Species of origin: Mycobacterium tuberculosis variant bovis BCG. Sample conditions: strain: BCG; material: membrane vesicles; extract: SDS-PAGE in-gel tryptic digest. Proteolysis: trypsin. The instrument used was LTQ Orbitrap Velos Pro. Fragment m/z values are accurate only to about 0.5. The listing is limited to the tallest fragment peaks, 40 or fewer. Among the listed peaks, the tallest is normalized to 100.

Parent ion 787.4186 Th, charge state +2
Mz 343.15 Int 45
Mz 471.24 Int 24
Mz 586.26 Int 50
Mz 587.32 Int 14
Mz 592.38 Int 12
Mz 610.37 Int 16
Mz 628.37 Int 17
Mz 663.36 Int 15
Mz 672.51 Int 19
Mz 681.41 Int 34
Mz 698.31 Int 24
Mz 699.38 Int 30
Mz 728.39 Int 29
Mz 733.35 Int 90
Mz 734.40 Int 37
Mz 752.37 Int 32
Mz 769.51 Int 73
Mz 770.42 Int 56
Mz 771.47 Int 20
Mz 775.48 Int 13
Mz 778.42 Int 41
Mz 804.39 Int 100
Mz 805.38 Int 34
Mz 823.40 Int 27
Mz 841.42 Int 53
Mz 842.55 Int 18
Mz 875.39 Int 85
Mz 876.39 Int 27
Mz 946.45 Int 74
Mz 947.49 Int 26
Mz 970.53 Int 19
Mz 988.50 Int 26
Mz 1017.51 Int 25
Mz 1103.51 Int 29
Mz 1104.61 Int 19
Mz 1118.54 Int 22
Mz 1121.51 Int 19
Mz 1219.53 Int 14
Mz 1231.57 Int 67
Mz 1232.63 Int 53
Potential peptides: {"VLAATTAAAAFDQPAR": 0.99}
PTMs: none
Precursor mass error: -2.1 ppm
Intensity explained: 82%
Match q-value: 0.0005
Source protein: Uncharacterized protein Rv1995 (Rv1995, P9WLP3)
Observed mass: 1572.823 Da
Annotation: 343.15 (y3) | 471.24 (y4) | 586.26 (y5) | 587.32 (y5 13C) | 610.37 (b7-H2O) | 628.37 (b7) | 672.51 (y14-H2O 2+) | 681.41 (y14 2+ or b8-H2O) | 699.38 (b8) | 733.35 (y6) | 734.40 (y6 13C) | 752.37 (b9-H2O) | 778.42 (p-H2O 2+) | 804.39 (y7) | 805.38 (y7 13C) | 823.40 (b10-H2O) | 841.42 (b10) | 842.55 (b10 13C) | 875.39 (y8) | 876.39 (y8 13C) | 946.45 (y9) | 947.49 (y9 13C) | 970.53 (b11-H2O) | 988.50 (b11) | 1017.51 (y10) | 1103.51 (b12) | 1104.61 (b12 13C) | 1118.54 (y11) | 1219.53 (y12) | 1231.57 (b13) | 1232.63 (b13 13C)